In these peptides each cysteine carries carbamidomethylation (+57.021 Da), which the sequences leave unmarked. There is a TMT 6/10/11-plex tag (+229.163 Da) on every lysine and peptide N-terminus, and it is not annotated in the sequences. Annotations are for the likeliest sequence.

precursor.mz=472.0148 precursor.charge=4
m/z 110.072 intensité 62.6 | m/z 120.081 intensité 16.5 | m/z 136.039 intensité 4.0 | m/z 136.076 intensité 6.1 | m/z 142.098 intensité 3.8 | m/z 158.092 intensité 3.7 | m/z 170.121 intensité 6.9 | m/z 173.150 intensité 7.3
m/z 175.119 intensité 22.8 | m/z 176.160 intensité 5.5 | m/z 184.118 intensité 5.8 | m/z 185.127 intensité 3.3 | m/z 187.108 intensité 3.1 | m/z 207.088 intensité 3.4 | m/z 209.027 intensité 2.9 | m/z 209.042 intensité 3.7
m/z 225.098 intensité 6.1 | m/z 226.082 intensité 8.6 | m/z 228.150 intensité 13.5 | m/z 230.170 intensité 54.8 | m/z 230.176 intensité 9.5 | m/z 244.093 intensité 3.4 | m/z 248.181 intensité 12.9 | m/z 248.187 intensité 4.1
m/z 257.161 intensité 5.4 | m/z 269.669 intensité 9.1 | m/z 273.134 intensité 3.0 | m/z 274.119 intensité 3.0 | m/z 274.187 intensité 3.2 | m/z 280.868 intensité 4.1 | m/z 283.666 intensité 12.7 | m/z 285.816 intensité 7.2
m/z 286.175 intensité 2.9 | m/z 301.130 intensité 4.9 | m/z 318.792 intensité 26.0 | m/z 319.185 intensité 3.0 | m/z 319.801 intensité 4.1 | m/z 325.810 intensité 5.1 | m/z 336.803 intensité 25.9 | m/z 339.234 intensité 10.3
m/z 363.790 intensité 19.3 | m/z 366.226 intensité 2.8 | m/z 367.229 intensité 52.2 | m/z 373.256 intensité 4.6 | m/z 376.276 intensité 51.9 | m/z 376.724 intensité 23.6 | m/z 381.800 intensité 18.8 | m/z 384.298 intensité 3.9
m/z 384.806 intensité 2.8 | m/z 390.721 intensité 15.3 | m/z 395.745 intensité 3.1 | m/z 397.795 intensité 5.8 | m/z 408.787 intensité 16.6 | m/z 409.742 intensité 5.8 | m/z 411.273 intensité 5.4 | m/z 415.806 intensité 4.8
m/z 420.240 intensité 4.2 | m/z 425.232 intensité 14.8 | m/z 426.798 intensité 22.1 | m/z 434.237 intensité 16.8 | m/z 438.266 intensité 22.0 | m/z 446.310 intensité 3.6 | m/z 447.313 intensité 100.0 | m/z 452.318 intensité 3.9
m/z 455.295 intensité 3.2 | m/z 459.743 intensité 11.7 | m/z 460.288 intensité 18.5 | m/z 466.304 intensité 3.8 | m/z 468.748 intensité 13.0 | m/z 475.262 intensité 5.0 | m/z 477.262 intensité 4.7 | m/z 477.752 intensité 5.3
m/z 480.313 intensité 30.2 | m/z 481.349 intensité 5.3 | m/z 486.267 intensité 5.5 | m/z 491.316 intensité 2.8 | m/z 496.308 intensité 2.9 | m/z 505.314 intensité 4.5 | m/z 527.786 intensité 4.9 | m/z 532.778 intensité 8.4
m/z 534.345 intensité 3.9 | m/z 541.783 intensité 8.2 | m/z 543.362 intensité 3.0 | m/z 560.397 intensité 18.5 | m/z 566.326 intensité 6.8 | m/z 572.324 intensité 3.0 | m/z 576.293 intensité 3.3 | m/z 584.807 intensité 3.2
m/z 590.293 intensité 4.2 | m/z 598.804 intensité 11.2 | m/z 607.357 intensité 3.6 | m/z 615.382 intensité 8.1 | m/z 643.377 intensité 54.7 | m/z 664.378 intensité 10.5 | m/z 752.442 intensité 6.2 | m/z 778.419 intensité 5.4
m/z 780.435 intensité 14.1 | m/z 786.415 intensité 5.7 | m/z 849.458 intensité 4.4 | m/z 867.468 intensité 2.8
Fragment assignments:
ion	m/z
y1 +K	376.276
y2 +A	447.313
y3 +L	560.397
b1 +H	367.229
b1²⁺	184.118
b2 +L	480.313
b3 +Y	643.377
b4 +H	780.435
b4²⁺	390.721
b5 +S	867.468
b5²⁺	434.237
b6²⁺ +S	477.752
b7²⁺ +Q	541.783
b8²⁺ +N	598.804
b5-H2O	849.458
b5-H2O²⁺	425.232
b6-H2O²⁺	468.748
b7-H2O²⁺	532.778
b8-NH3²⁺	590.293
a1	339.234
a2	452.318
a3	615.382
a4	752.442
internal LA	185.127
internal HS-H2O	207.088
internal HS	225.098
internal NE-H2O	226.082
internal NE	244.093
internal YH-CO	273.134
internal YH	301.130
Imm-H	110.072
Imm-Y	136.076
tag ion	230.170
Suggested sequence: HLYHSSQNELAK
Reliability: 0.99
Modified residues: only the fixed ones | Calculated monoisotopic mass: 1884.0259 Da | Matched intensity: 54% | Protein match: Golgin subfamily B member 1 (GOLGB1, Q14789) | Residues: 2298-2309 | Protein's organism: Homo sapiens | Order taken from the database: none

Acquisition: The sample comes from Homo sapiens. Conditions of this sample: run type: fraction series; material: cells; fraction: 8. The sample was digested using trypsin. Instrument: Q Exactive HF (fragmentation by HCD).